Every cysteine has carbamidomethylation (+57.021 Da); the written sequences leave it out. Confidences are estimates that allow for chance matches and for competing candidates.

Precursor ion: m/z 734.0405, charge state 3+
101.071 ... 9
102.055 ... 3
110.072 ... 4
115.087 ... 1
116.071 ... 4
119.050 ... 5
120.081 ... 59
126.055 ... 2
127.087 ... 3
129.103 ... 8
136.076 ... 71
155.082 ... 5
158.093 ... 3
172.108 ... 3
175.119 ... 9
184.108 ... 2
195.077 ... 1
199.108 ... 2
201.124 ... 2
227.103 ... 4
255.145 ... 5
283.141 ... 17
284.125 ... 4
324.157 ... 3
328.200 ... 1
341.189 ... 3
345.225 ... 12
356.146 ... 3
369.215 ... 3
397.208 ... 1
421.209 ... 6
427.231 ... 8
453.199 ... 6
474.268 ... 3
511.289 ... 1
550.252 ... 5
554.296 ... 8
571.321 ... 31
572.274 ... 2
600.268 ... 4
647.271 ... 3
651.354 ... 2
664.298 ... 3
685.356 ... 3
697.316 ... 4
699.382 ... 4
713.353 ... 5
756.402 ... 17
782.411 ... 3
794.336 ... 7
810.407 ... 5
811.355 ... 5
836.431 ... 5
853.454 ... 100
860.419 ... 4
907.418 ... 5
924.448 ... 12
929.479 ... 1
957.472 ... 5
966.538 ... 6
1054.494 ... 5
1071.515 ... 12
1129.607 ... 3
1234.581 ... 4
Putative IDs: {"NPPPEEFLFYLPGQPEGIR": "high"}
PTMs: none
Mass error: -0.2 ppm
Share of listed intensity explained: 87%
Protein match: CD166 antigen (ALCAM, Q13740)
Species: Homo sapiens
Neutral mass: 2199.100 Da
Order not shown by the fragments: N1-E6, F7-L8, G17-I18
Labelled peaks: 101.07 -> immonium Q; 102.06 -> immonium E; 120.08 -> immonium F; 127.09 -> internal PG-28; 136.08 -> immonium Y; 155.08 -> internal PG; 158.09 -> y1-17; 175.12 -> y1; 184.11 -> a2; 195.08 -> b2-17; 199.11 -> internal PE-28; 227.10 -> internal PE; 283.14 -> internal PGQ; 284.13 -> internal PEG; 324.16 -> internal PPE; 328.20 -> y3-17; 341.19 -> y6-18^2; 345.23 -> y3; 356.15 -> internal PEE; 397.21 -> internal PEGI; 421.21 -> internal PPPE; 427.23 -> y8^2; 453.20 -> internal PPEE; 474.27 -> y4; 550.25 -> internal PPPEE; 554.30 -> y5-17; 571.32 -> y5; 600.27 -> internal PPEEF; 647.27 -> b6-17; 664.30 -> b6; 697.32 -> internal PPPEEF; 699.38 -> y6; 713.35 -> internal PPEEFL; 756.40 -> y7; 794.34 -> b7-17; 836.43 -> y8-17; 853.45 -> y8; 907.42 -> b8-17; 924.45 -> b8; 966.54 -> y9; 1054.49 -> b9-17; 1071.52 -> b9; 1129.61 -> y10; 1234.58 -> b10

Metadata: The biological material was derived from Homo sapiens. Experimental condition: strain: EBV-transformed B-lymphoblastoid cell line; material: cells; medium: RPMI with 10% fetal calf serum; extract: HLA-DQ bound peptides, anti-DQ affinity purification and acid elution; method: nano-LC C18, Q Exactive data-dependent acquisition, positive mode. Acquired with HCD fragmentation.